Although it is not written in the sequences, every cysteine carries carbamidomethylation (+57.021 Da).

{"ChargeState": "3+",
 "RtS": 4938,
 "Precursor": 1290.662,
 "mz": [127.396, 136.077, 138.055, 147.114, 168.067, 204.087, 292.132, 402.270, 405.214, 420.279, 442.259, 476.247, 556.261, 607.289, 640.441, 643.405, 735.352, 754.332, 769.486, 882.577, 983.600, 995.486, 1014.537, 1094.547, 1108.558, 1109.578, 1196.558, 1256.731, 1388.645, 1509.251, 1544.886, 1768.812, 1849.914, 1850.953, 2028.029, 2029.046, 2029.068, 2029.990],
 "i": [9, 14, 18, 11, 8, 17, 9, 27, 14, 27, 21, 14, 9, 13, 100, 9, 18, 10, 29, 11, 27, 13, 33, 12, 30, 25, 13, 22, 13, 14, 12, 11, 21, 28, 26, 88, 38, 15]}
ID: IYQAMQPVYTSGIYNIPGDSQTSVCITIEPGLLLK [strong]
Modifications: only the fixed ones
Formula: C174H277N41O54S2
Bonds covered: 12 of 34
Protein match: Tensin-1 (TNS1, Q9HBL0)
Organism: Homo sapiens
Observed mass: 3868.964 Da
Ion assignments: 136.077 [immonium Y], 147.114 [y1], 292.132 [YQ internal], 405.214 [b3], 476.247 [b4], 607.289 [b5], 640.441 [y6], 735.352 [b6], 769.486 [y7], 882.577 [y8], 983.600 [y9], 1014.537 [y19++], 1094.547 [b9], 1256.731 [y11], 2028.029 [y19]

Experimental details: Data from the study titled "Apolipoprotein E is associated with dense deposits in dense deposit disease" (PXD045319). Sample source (organism): Homo sapiens. Recorded for this sample: material: laser-microdissected glomeruli (FFPE kidney biopsy). The protease used was trypsin.